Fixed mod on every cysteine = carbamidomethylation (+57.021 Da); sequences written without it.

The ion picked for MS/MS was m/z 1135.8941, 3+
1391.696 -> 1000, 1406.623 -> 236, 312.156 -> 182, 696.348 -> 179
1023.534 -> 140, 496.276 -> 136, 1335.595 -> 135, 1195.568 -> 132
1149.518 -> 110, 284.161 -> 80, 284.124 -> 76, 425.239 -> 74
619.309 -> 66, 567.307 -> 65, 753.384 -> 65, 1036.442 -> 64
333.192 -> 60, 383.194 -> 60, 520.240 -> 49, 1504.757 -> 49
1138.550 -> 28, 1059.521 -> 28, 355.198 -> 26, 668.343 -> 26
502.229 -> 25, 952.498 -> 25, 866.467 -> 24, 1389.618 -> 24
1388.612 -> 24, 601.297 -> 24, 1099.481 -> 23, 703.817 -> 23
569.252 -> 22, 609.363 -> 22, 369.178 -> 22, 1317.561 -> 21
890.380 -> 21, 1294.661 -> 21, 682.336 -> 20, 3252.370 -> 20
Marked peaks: 284.124: APD internal | 312.156: PDV internal | 333.192: y2 | 369.178: PVGN(+0.98) internal | 383.194: APDV internal | 425.239: PDVL internal | 496.276: PDVLA internal | 502.229: b5-H2O | 520.240: b5 | 601.297: b6-H2O | 609.363: PDVLAI internal | 619.309: b6 | 668.343: y5 | 696.348: y13(2+) | 890.380: b8-H2O | 952.498: y8 | 1023.534: y9 | 1036.442: b9 | 1138.550: y10 | 1149.518: b10 | 1195.568: y11 | 1294.661: y12 | 1317.561: b12-H2O | 1335.595: b12 | 1388.612: b13-H2O | 1389.618: b13-NH3 | 1391.696: y13 | 1406.623: b13 | 1504.757: y14
Call: TAAFEVCEQLGEAPDVLAIPVGN(+0.98)AGNITAYWK [highly likely]
Modified residues: deamidation on N23
Chemical formula: C153H233N37O49S
Calculated monoisotopic mass: 3404.6599 Da
Bonds covered: 15 of 31
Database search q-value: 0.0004
Protein match: Threonine synthase (thrC, P04990)
Protein's organism: Bacillus subtilis
Measured neutral mass: 3404.660 Da

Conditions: Species listed for the study: Escherichia coli and Bacillus subtilis subsp. subtilis 6051-HGW. Sample conditions: strain: ATCC 6051; material: cells; medium: Bacillus minimal medium with glucose; treatment: glucose-2-13C labeling; dose: 0% 13C2 glucose (natural abundance). The digest was prepared with trypsin. MS2 spectra: HCD, acquired on Q Exactive Plus.